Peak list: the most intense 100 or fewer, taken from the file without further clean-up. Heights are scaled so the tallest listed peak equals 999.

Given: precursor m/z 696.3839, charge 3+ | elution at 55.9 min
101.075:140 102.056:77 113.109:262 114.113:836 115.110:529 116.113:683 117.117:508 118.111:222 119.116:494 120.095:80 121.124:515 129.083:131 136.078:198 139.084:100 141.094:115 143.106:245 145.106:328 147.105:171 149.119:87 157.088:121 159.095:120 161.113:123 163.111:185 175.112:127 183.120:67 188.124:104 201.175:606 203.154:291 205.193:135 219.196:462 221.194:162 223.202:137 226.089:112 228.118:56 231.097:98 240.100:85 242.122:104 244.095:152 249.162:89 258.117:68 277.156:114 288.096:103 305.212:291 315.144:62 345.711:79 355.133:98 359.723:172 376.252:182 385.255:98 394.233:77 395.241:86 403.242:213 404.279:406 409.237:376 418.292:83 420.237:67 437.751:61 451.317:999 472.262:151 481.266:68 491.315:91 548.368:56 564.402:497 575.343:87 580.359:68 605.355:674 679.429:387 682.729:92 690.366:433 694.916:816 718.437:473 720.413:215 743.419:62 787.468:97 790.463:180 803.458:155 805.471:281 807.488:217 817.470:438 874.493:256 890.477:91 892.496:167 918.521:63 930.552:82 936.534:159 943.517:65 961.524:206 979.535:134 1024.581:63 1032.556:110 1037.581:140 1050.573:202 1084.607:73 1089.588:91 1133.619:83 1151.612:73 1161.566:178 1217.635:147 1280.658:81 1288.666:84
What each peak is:
- y1 +K[iTRAQ8plex], 451.317
- y2 +L, 564.402
- y3 +D, 679.429
- y4 +Q, 807.488
- y5 +E, 936.534
- y6 +T, 1037.581
- b1 +[iTRAQ8plex]-V, 404.279
- b2 +S, 491.315
- b3 +N, 605.355
- b4 +I, 718.437
- b5 +S, 805.471
- b6 +S, 892.496
- b7 +S, 979.535
- b8 +A, 1050.573
- b9 +T, 1151.612
- b10 +E, 1280.658
- y4-NH3, 790.463
- y4-H2O^2+, 395.241
- y5-H2O, 918.521
- b5-H2O, 787.468
- b6-H2O, 874.493
- b7-H2O, 961.524
- b8-H2O, 1032.556
- b9-H2O, 1133.619
- imm. E, 102.056
- cleaved tag, 305.212
- tag reporter, 113.109
- tag reporter, 114.113
- tag reporter, 115.110
- tag reporter, 116.113
- tag reporter, 117.117
- tag reporter, 118.111
- tag reporter, 119.116
Interpretation: [iTRAQ8plex]-VSNISSSATEQDLK[iTRAQ8plex], high, 99%
Elemental formula: C74[13C]14H151N23[15N]2O32 | Theoretical neutral mass: 2086.1367 Da | Bonds covered: 13 of 13 | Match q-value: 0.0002 | Neutral mass: 2086.130 Da

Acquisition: Species listed for the study: Lupinus albus and Lupinus mutabilis. Axes ground in liquid nitrogen, Tris buffer extraction, TCA/acetone precipitation, FASP digestion, iTRAQ 8plex labelling, pooled, high-pH reversed-phase fractionation (25 fractions), LC-MS/MS on Q Exactive. Experimental condition: material: embryonic axes; time: 96 h in vitro culture; medium: Heller medium. The peptides result from digestion with trypsin. Instrument | Q Exactive.